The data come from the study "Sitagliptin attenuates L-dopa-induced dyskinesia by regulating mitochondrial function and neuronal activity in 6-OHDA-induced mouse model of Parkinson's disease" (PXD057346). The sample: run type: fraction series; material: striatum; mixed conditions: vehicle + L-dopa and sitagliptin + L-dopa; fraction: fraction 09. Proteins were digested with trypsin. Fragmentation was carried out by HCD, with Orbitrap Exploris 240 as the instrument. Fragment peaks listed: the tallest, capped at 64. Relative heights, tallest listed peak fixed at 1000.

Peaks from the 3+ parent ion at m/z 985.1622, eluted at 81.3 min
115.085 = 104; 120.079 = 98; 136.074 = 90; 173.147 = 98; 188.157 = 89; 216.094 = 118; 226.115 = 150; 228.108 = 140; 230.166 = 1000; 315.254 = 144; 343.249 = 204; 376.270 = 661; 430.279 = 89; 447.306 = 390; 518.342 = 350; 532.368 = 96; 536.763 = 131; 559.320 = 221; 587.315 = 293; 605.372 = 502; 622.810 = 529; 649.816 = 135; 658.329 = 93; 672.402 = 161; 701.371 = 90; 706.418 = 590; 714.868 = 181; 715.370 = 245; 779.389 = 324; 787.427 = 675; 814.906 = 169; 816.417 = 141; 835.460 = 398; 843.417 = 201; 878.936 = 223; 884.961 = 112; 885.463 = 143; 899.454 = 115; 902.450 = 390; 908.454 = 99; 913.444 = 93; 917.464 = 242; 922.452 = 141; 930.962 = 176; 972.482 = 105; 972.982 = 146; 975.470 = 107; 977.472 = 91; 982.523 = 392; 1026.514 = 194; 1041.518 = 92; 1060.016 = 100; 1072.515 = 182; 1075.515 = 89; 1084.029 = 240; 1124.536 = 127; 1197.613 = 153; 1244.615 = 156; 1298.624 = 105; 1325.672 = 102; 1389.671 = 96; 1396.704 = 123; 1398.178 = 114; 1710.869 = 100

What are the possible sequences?
(+229.16)-LSELDDRADALQ(+0.98)AGASQFETSAAK(+229.16) 98%

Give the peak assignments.
230.166 -> intact tag | 787.427 -> b5 | 376.270 -> y1 | 706.418 -> y5 | 622.810 -> b9++ | 605.372 -> y4 | 835.460 -> y6 | 982.523 -> y7 | 902.450 -> b6 | 447.306 -> y2 | 518.342 -> y3 | 779.389 -> b12++ | 715.370 -> b11++ M+1 | 1084.029 -> y19++ | 878.936 -> b15++ | 559.320 -> b3 | 343.249 -> b1 | 843.417 -> b14++ | 1026.514 -> y18++ | 714.868 -> b11++ | 814.906 -> b13++ | 672.402 -> b4 | 1244.615 -> b9 | 1197.613 -> y9 | 315.254 -> a1 | 922.452 -> b16++ | 649.816 -> b10-NH3++ | 1124.536 -> b19++ | 1396.704 -> y12 | 216.094 -> internal SQ | 1298.624 -> b10-NH3 | 1325.672 -> y11 | 1060.016 -> b18++ | 120.079 -> immonium F | 658.329 -> b10++ | 913.444 -> b16-H2O++ | 1041.518 -> b7-NH3 | 977.472 -> b17-H2O++ | 1075.515 -> y19-NH3++ | 430.279 -> b2

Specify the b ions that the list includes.
b1, b2, b3, b4, b5, b6, b9, b10, b11, b12, b13, b14, b15, b16, b18 and b19.